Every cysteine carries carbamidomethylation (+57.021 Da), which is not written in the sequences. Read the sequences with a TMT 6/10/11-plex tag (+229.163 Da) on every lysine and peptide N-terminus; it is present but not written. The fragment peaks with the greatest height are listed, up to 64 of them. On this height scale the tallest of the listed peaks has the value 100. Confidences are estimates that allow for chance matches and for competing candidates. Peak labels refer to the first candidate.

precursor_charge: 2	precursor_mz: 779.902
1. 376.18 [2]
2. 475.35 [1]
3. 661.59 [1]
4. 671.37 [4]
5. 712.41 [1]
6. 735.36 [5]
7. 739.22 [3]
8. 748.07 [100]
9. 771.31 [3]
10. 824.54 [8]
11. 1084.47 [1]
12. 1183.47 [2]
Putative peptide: unassigned

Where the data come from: The sample was taken from Saccharomyces cerevisiae. Conditions of this sample: run type: fraction series; method: TMT 2-plex, multinotch SPS-MS3, Orbitrap Fusion; fraction: fraction 18. MS2 resolution: low (0.5 m/z tolerance).